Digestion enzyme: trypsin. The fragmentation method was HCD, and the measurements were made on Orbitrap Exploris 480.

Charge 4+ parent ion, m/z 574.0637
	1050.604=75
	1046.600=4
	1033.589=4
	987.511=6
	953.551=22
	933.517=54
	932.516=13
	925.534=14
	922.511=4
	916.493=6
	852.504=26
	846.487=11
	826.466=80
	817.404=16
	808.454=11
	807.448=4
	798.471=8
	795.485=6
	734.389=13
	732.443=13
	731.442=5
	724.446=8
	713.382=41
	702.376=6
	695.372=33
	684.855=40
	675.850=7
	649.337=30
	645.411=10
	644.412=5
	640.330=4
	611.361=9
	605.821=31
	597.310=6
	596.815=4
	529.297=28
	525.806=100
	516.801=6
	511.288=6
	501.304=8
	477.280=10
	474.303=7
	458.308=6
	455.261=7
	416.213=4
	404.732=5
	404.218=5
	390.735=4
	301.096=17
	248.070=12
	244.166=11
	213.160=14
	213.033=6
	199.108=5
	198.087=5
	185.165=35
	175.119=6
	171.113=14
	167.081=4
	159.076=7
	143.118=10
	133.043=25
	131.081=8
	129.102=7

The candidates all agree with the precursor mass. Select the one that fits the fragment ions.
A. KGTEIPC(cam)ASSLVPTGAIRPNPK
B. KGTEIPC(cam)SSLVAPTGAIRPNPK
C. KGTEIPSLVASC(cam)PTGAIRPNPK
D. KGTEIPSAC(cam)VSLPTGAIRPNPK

KGTEIPSLVASC(cam)PTGAIRPNPK, option C. b and y ions that find a matching peak: 12 for A, 12 for B, 20 for C and 13 for D.

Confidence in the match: firm, 99%
What each peak is: 129.10 y1-18, 131.08 GT-28 internal, 133.04 imm C(cam), 143.12 VA-28 internal, 159.08 GT internal, 171.11 VA internal, 199.11 PT internal, 244.17 y2, 248.07 SC(cam) internal, 404.22 y11^3, 404.73 b8-18^2, 416.21 b4, 455.26 y4, 477.28 y9^2, 501.30 a5, 511.29 b5-18, 516.80 y10-18^2, 525.81 y10^2, 529.30 b5, 596.82 y11-18^2, 597.31 y11-17^2, 605.82 y11^2, 611.36 y5, 640.33 y12-18^2, 649.34 y12^2, 675.85 y13-18^2, 684.86 y13^2, 695.37 b7-18, 713.38 b7, 724.45 y6, 734.39 y14^2, 795.49 y7, 798.47 a8, 808.45 b8-18, 826.47 b8, 852.50 y8, 925.53 b9, 953.55 y9, 1050.60 y10
Apparently also in the isolation window: VLSNSGISVIR, 2+, precursor 572.84. Ions: 175.12 y1, 213.16 b2, 474.30 y4, 644.41 y6, 731.44 y7, 932.52 y9